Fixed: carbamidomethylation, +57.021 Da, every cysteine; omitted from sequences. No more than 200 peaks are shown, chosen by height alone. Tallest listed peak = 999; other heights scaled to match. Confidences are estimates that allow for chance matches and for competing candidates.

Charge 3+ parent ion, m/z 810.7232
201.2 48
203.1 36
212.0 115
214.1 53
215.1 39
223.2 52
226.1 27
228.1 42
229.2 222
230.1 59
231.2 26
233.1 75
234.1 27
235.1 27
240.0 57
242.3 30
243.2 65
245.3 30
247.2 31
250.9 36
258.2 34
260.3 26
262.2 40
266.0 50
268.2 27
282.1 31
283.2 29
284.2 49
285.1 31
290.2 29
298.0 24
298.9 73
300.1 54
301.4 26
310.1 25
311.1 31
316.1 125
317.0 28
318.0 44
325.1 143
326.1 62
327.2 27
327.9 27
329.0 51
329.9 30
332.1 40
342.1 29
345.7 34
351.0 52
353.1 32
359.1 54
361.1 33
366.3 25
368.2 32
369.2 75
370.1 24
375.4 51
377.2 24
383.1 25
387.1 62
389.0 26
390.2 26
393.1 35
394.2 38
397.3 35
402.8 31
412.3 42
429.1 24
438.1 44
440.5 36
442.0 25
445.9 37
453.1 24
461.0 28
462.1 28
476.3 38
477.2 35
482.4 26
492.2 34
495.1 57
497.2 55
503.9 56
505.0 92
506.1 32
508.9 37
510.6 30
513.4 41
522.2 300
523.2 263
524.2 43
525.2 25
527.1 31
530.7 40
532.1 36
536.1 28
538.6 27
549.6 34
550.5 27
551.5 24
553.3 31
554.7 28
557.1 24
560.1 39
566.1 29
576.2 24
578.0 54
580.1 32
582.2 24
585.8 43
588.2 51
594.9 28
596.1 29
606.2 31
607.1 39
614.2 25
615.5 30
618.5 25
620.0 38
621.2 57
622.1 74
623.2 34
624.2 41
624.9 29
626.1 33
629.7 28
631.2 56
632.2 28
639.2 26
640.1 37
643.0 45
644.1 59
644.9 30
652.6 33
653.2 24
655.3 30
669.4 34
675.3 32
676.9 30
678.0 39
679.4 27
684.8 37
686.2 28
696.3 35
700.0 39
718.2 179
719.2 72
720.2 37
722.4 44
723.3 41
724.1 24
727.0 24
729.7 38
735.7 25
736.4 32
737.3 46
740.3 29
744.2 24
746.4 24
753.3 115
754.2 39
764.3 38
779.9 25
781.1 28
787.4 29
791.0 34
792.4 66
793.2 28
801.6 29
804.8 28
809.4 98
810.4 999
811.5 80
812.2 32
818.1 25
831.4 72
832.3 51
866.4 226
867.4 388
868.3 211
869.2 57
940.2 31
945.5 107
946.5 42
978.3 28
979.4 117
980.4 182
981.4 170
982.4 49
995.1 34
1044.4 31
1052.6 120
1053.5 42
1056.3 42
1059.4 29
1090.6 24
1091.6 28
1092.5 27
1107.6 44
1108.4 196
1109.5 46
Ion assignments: y2 262.2; y3 359.1; y6 631.2; y6++ 316.1; y7 718.2; y8 831.4; y9 945.5; b2 203.1; b3 332.1; b5 588.2; y6 iso1 632.2; y7 iso1 719.2; y9 iso1 946.5
Matches:
- MAEQQTNHITMTVNLSANSPSR: confident, 99%
Modifications: none
Theoretical neutral mass: 2429.1427 Da
Precursor error: +2.1 ppm
Cleavages seen: 9 of 21
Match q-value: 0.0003
Source protein: Putative HMP/thiamine-binding protein YkoF (ykoF, O34911)
Organism: Bacillus subtilis
Neutral mass: 2429.148 Da
Order taken from the database: M1-A2, T6-V13, A17-S19, S21-R22

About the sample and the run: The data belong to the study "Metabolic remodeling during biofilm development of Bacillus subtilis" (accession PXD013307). In terms of species, the sample is from Bacillus subtilis subsp. subtilis NCIB 3610 = ATCC 6051 = DSM 10. Sample details: strain: NCIB 3610; material: pellicle biofilm cells; time: 32 h. The protease used was trypsin. Which fragmentation method? HCD. The fragment scans are low resolution (about ±0.5 m/z).